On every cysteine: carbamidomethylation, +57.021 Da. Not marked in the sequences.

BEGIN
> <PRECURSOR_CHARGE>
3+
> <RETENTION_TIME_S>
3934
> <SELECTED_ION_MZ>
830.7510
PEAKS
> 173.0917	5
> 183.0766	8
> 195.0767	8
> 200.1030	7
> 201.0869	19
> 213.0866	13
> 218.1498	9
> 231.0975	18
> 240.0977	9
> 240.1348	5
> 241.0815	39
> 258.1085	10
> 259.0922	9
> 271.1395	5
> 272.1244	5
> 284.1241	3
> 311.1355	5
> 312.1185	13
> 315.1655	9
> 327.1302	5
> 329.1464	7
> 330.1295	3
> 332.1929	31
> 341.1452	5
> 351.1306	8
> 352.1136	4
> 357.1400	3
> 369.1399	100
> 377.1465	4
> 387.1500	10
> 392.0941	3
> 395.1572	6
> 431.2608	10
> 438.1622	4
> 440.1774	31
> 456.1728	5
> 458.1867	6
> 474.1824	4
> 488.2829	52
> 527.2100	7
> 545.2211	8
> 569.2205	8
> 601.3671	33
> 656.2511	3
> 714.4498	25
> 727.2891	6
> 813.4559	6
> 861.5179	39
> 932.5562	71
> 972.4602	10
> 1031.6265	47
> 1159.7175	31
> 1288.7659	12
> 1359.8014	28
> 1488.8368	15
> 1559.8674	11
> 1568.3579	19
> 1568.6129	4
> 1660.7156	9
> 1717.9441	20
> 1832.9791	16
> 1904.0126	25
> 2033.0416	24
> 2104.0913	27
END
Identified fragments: 173.0917 (int(TA)); 183.0766 (int(AE-H2O)); 200.1030 (int(QA)); 201.0869 (int(AE)); 218.1498 (y(2)+); 231.0975 (a(2)+); 240.0977 (int(EQ-H2O)); 241.0815 (b(2)-H2O+); 258.1085 (int(EQ)); 259.0922 (b(2)+); 271.1395 (int(GVN)); 272.1244 (int(AEA)); 311.1355 (int(EQA-H2O)); 312.1185 (int(EAE-H2O)); 315.1655 (y(3)-NH3+); 329.1464 (int(EQA)); 330.1295 (int(EAE)); 332.1929 (y(3)+); 369.1399 (b(3)-H2O+); 387.1500 (b(3)+); 431.2608 (y(4)+); 440.1774 (b(4)-H2O+); 458.1867 (b(4)+); 488.2829 (y(5)+); 569.2205 (b(5)-H2O+); 601.3671 (y(6)+); 714.4498 (y(7)+); 861.5179 (y(8)+); 932.5562 (y(9)+); 1031.6265 (y(10)+); 1159.7175 (y(11)+); 1288.7659 (y(12)+); 1359.8014 (y(13)+); 1488.8368 (y(14)+); 1559.8674 (y(15)+); 1717.9441 (y(17)+); 1832.9791 (y(18)+); 1904.0126 (y(19)+); 2033.0416 (y(20)+); 2104.0913 (y(21)+)
Proposed peptides:
- EEQAEADGTAEAEKVAFLLGVNAK 99%
Precursor error: +1.0 ppm; Cleavages seen: 20 of 23; Precursor neutral mass: 2489.231 Da

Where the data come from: Sample origin: Schistosoma mansoni. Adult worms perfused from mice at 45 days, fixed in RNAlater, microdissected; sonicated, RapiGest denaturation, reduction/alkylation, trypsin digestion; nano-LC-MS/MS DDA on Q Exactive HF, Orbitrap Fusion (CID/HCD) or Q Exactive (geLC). Sample conditions: material: esophageal fragment; time: adult, 45 days after mouse infection. Proteins were subjected to digestion with trypsin.